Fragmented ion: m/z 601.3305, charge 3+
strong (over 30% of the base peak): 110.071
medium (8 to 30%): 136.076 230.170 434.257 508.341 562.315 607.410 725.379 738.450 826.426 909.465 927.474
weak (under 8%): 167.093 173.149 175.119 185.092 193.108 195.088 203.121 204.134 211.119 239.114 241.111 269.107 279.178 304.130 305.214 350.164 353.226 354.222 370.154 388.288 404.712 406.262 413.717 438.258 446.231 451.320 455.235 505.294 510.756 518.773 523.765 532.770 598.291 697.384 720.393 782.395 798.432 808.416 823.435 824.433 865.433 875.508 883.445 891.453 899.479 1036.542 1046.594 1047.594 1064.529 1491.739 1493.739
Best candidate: [TMTpro]-EAGYTTHMVGK[TMTpro] (99%)
Elemental formula: C67[13C]14H130N16[15N]4O23S | Calculated monoisotopic mass: 1800.9690 Da | Matched intensity: 82% | Protein's organism: Homo sapiens | Measured neutral mass: 1800.970 Da | Order not fixed by the main ion series: none
Fragment matches: 451.320 y1, 508.341 y2, 607.410 y3, 738.450 y4, 875.508 y5, 438.258 y5²⁺, 434.257 b1, 505.294 b2, 562.315 b3, 725.379 b4, 826.426 b5, 927.474 b6, 1064.529 b7, 532.770 b7²⁺, 598.291 b8²⁺, 808.416 b5-H2O, 909.465 b6-H2O, 523.765 b7-H2O²⁺, 406.262 a1, 697.384 a4, 798.432 a5, 899.479 a6, 1036.542 a7, 211.119 internal TH-CO, 239.114 internal TH, 241.111 internal HM-CO, 269.107 internal HM, 370.154 internal THM, 110.071 imm(H), 136.076 imm(Y), 305.214 tag ion

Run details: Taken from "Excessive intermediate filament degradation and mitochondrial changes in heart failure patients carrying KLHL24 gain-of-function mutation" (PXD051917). The sample was taken from Homo sapiens. The protein sample was treated with trypsin for digestion. Data were collected with HCD fragmentation on Orbitrap Exploris 480.